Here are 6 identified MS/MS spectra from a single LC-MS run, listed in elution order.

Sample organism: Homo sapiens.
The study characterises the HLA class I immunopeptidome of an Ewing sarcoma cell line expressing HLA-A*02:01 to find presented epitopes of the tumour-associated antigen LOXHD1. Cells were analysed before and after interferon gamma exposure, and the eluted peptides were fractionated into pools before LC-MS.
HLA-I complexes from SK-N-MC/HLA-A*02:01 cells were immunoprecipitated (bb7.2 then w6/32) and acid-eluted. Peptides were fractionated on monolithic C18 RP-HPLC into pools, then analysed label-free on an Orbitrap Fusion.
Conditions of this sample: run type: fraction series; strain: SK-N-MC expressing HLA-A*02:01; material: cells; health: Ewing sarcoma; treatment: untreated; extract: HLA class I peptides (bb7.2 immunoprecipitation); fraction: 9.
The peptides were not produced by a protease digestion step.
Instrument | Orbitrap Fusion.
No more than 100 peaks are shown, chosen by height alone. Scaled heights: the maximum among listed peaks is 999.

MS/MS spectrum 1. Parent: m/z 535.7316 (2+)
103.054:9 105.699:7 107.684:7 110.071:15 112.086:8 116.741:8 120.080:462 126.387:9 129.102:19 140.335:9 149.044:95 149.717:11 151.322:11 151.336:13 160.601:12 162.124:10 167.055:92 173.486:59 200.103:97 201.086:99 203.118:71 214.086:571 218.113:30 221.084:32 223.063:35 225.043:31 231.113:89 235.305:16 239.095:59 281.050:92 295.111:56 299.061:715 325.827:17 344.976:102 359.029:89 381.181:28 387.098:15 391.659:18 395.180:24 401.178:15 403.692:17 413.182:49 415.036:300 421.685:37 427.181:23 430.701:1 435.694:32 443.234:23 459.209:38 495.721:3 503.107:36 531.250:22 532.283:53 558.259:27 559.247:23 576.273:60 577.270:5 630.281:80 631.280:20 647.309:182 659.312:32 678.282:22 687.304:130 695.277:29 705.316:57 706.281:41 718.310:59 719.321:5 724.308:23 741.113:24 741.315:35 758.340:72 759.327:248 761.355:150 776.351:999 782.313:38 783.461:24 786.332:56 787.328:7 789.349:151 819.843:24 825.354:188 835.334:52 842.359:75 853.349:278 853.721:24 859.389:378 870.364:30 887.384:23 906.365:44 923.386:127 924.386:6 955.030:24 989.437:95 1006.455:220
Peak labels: 218.113 is y2, 532.283 is y5, 647.309 is y6, 776.351 is y7, 923.386 is y8, 295.111 is b2, 695.277 is b5, 782.313 is b6, 391.659 is b6++, 853.349 is b7, 427.181 is b7++, 200.103 is y2-H2O, 201.086 is y2-NH3, 630.281 is y6-NH3, 758.340 is y7-H2O, 759.327 is y7-NH3, 859.389 is y8-CH4SO, 906.365 is y8-NH3, 231.113 is b2-CH4SO, 631.280 is b5-CH4SO, 718.310 is b6-CH4SO, 789.349 is b7-CH4SO, 835.334 is b7-H2O, 825.354 is a7, 401.178 is internal-EDR, 443.234 is internal-RSAQ, 112.086 is R-NH3 immonium, 120.080 is F immonium, 924.386 is y8 isotope
Candidate: FM(+15.99)EDRSAQA (firm, 99%)
Mods: oxidation on M2; Elemental formula: C43H67N13O17S; Monoisotopic mass: 1069.4499 Da; Share of listed intensity explained: 49%

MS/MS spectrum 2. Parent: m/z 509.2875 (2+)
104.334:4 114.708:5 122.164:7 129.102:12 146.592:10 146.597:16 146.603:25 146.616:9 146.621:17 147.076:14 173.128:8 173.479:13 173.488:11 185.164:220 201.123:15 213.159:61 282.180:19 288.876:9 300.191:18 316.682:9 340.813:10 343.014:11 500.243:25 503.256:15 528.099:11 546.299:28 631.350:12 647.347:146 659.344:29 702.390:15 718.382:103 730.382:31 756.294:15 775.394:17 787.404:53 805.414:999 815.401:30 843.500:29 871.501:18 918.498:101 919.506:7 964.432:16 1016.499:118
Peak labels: 147.076 is y2, 546.299 is y6, 647.347 is y7, 718.382 is y8, 805.414 is y9, 918.498 is y10, 213.159 is b2, 300.191 is b3, 871.501 is b9, 787.404 is y9-H2O, 282.180 is b3-H2O, 185.164 is a2, 843.500 is a9, 173.128 is internal-LS-CO, 201.123 is internal-LS, 919.506 is y10 isotope
Candidate: VLSATSRGVAG (firm, 99%)
Mods: none; Elemental formula: C42H76N14O15; Monoisotopic mass: 1016.5615 Da; Share of listed intensity explained: 79%

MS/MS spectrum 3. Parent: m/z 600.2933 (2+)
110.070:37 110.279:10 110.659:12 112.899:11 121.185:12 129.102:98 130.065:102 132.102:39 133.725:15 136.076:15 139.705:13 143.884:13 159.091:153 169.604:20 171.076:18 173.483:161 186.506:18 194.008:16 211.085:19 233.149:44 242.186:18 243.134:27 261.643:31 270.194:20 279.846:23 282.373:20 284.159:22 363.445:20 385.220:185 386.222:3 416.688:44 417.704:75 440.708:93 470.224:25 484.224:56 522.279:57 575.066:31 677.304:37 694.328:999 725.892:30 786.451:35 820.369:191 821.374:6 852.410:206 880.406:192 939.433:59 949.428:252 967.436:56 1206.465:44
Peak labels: 132.102 is y1, 233.149 is y2, 270.194 is b2, 385.220 is b3, 522.279 is b4, 694.328 is b6, 880.406 is b7, 440.708 is b7++, 967.436 is b8, 484.224 is b8++, 677.304 is b6-NH3, 949.428 is b8-H2O, 852.410 is a7, 110.070 is H immonium, 159.091 is W immonium, 386.222 is b3 isotope
Candidate: RLDHGDWSTL (firm, 99%)
Mods: none; Elemental formula: C52H78N16O17; Monoisotopic mass: 1198.5731 Da; Share of listed intensity explained: 66%

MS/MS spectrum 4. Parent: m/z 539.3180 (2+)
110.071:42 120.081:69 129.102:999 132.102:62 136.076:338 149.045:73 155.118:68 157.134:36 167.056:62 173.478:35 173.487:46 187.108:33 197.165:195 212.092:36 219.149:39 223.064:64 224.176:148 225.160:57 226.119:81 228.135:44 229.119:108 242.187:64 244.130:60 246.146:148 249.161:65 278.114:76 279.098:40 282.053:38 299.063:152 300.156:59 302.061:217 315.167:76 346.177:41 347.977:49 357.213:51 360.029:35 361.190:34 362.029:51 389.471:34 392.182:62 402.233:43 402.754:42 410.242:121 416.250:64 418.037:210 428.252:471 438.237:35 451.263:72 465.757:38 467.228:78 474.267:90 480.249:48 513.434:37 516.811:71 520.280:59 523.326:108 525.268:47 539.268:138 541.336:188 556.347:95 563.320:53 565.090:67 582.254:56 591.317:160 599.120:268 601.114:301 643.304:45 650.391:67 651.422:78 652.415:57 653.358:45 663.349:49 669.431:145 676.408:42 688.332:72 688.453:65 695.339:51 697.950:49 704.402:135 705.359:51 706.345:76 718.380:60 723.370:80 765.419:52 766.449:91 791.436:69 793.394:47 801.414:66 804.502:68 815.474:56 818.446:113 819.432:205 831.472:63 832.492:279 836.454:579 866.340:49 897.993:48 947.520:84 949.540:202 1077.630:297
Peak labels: 132.102 is y1, 246.146 is y2, 650.391 is y5, 765.419 is y6, 836.454 is y7, 949.540 is y8, 242.187 is b2, 428.252 is b4, 556.347 is b5, 669.431 is b6, 832.492 is b7, 228.135 is y2-H2O, 229.119 is y2-NH3, 392.182 is y3-NH3, 818.446 is y7-H2O, 819.432 is y7-NH3, 224.176 is b2-H2O, 225.160 is b2-NH3, 410.242 is b4-H2O, 651.422 is b6-H2O, 815.474 is b7-NH3, 804.502 is a7, 1077.630 is precursor, 300.156 is internal-LAD, 315.167 is internal-ADK, 357.213 is internal-DKL, 520.280 is internal-DKLY, 136.076 is Y immonium
Candidate: KLADKLYNL (firm, 99%)
Mods: none; Elemental formula: C50H84N12O14; Monoisotopic mass: 1076.6230 Da; Share of listed intensity explained: 39%

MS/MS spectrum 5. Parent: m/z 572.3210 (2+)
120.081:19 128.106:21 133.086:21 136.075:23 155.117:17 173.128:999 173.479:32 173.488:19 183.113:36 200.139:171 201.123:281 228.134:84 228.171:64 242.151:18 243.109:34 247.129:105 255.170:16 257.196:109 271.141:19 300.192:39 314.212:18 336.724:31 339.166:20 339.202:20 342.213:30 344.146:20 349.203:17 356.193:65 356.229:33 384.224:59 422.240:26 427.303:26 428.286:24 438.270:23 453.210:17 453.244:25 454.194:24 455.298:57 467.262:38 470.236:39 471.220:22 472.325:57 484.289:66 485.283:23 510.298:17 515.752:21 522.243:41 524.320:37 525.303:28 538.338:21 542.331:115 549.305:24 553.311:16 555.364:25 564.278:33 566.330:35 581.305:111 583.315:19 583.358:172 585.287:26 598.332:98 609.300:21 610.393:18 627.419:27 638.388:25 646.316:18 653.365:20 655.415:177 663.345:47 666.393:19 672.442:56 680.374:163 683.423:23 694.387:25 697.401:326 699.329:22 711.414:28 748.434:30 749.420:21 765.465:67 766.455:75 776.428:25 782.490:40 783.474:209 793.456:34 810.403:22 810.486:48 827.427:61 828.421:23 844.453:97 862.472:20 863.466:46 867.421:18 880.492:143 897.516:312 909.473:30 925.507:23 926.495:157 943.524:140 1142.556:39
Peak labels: 247.129 is y2, 844.453 is y7, 943.524 is y8, 201.123 is b2, 300.192 is b3, 428.286 is b4, 542.331 is b5, 655.415 is b6, 783.474 is b7, 897.516 is b8, 344.146 is y3-NH3, 471.220 is y4-H2O, 585.287 is y5-NH3, 699.329 is y6-NH3, 827.427 is y7-NH3, 925.507 is y8-H2O, 926.495 is y8-NH3, 183.113 is b2-H2O, 524.320 is b5-H2O, 525.303 is b5-NH3, 638.388 is b6-NH3, 765.465 is b7-H2O, 880.492 is b8-NH3, 173.128 is a2, 627.419 is a6, 200.139 is internal-NL-CO, 228.134 is internal-NL, 228.171 is internal-VK, 242.151 is internal-LQ, 243.109 is internal-QN, 342.213 is internal-VKN, 356.193 is internal-NLQ, 356.229 is internal-KNL, 455.298 is internal-IVKN, 470.236 is internal-NLQN, 484.289 is internal-KNLQ
Candidate: SIVKNLQNLD (firm, 99%)
Mods: none; Elemental formula: C49H86N14O17; Monoisotopic mass: 1142.6295 Da; Share of listed intensity explained: 60%

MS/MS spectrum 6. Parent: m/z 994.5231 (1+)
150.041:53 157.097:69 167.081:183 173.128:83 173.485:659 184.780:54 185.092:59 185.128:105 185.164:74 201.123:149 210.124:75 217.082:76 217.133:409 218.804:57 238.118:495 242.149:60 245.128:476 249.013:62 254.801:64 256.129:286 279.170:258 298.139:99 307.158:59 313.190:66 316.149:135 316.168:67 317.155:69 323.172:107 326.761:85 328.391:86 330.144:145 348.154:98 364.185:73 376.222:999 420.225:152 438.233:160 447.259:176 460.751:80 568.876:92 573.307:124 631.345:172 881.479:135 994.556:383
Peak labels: 279.170 is y2, 376.222 is y3, 447.259 is y4, 631.345 is y6, 201.123 is b2, 364.185 is b3, 173.128 is a2, 238.118 is internal-PSA-H2O, 256.129 is internal-PSA, 316.168 is internal-APF, 330.144 is internal-YPS-H2O, 348.154 is internal-YPS
Candidate: SLYPSAPFL (firm, 98%)
Mods: none; Elemental formula: C49H71N9O13; Monoisotopic mass: 993.5171 Da; Share of listed intensity explained: 41%